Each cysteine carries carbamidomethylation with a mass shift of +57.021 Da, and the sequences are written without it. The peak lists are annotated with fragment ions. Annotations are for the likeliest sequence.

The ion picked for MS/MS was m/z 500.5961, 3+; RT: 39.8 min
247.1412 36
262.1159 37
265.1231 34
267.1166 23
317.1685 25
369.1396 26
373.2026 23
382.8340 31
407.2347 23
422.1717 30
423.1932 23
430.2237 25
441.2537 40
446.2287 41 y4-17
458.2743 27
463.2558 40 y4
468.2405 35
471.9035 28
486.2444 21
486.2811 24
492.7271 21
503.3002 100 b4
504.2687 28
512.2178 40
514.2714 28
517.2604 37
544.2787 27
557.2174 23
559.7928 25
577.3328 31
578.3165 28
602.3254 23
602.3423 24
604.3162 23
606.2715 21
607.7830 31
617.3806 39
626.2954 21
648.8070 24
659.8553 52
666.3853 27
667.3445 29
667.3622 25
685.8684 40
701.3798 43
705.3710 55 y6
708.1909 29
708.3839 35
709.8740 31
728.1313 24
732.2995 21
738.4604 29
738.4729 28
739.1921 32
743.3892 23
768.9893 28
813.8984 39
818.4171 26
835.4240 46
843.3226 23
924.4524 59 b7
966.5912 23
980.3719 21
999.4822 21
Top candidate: KFNLYEEIQTSK
Confidence: 90%
PTMs: none
Molecular formula: C68H106N16O22
Error: -0.2 ppm
Share of listed intensity explained: 15%
Bond coverage: 4 of 11

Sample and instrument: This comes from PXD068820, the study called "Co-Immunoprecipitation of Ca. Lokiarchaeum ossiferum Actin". Source organism: Candidatus Lokiarchaeum ossiferum. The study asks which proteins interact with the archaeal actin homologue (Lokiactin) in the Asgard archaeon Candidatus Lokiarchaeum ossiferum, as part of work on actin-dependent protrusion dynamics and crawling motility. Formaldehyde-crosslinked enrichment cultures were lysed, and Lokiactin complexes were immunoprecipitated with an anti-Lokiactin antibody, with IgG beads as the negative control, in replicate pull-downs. Mild formaldehyde crosslinking, detergent lysis, anti-Lokiactin or IgG magnetic-bead IP; on-bead LysC/trypsin digestion, C18 StageTips; nanoLC (Aurora C18, 60 min gradient) on timsTOF HT in DDA-PASEF mode; FragPipe label-free quantification. The sample: material: formaldehyde-crosslinked cell lysate; treatment: anti-Lokiactin antibody pull-down; extract: immunoprecipitation, on-bead digest. Enzyme used for proteolysis: trypsin. MS used: timsTOF HT.